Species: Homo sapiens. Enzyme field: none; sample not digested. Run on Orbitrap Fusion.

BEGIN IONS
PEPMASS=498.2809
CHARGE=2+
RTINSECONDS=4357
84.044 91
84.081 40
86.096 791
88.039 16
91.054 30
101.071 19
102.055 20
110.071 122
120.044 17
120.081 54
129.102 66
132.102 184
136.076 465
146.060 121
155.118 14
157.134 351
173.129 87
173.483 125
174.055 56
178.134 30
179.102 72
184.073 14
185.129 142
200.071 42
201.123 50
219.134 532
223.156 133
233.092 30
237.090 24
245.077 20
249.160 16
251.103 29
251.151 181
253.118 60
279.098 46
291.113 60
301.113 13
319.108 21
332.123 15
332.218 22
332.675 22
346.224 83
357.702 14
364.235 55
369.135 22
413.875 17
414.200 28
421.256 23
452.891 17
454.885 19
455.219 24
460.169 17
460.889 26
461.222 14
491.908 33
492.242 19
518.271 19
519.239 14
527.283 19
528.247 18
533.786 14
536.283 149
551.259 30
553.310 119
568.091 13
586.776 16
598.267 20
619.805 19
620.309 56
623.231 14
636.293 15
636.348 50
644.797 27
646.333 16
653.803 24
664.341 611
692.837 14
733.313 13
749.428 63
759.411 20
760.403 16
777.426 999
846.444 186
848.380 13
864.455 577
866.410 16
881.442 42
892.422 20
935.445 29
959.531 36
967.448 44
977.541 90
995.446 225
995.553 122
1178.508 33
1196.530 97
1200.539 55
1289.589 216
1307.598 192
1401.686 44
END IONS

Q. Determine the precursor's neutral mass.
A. 994.547 Da, the result of (m/z minus 1.00728) times 2.

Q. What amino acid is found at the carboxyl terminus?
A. Leucine or isoleucine, written L/I.

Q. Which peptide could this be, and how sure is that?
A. HLLGDQISL
Reliability: 0.99

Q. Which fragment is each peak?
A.
imm(Q-NH3) 84.04
imm(L/I) 86.10
imm(D) 88.04
imm(Q) 101.07
imm(H) 110.07
y1 132.10
y2-H2O 201.12
y2 219.13
a2 223.16
b2 251.15
int(GDQ) 301.11
y3 332.22
b6^2+ 332.68
b3-H2O 346.22
b3 364.24
int(LGDQ) 414.20
b4 421.26
b5-H2O 518.27
b5 536.28
a6 636.35
b6-H2O 646.33
b6 664.34
a7 749.43
b7-H2O 759.41
b7-NH3 760.40
b7 777.43
b8-H2O 846.44
b8 864.46
prec 995.55